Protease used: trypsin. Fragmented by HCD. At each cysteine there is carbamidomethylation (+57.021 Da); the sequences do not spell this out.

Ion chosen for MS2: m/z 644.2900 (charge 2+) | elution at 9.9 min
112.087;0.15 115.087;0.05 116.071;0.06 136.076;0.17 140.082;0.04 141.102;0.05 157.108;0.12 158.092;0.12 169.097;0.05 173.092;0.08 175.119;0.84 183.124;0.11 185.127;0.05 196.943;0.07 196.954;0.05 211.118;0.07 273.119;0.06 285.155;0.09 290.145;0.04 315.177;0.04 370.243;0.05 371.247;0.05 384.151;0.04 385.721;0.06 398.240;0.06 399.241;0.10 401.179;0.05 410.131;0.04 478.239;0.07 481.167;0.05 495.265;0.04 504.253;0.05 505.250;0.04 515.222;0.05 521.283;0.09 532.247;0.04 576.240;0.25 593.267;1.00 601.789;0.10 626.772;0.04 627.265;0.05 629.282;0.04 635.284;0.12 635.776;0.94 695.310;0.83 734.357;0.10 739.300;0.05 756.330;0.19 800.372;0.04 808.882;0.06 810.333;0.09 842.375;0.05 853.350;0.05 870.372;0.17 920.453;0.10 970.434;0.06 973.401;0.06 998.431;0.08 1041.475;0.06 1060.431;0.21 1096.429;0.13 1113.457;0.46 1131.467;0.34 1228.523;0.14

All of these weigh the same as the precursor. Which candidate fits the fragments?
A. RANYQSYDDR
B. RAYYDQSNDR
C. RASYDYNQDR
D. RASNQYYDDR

C fits best.

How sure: confident, 99%
Explained peaks: 112.087 (Imm-R-NH3), 136.076 (Imm-Y), 157.108 (y1-H2O), 158.092 (y1-NH3), 175.119 (y1), 211.118 (b2-NH3), 273.119 (y2-NH3), 290.145 (y2), 315.177 (b3), 401.179 (y3-NH3), 478.239 (b4), 515.222 (y4-NH3), 532.247 (y4), 576.240 (b5-NH3), 593.267 (b5), 635.284 (precursor-H2O++), 635.776 (precursor-NH3++), 695.310 (y5), 739.300 (b6-NH3), 756.330 (b6), 810.333 (y6), 842.375 (a7), 853.350 (b7-NH3), 870.372 (b7), 970.434 (a8), 973.401 (y7), 998.431 (b8), 1060.431 (y8), 1096.429 (b9-NH3), 1113.457 (b9), 1131.467 (y9)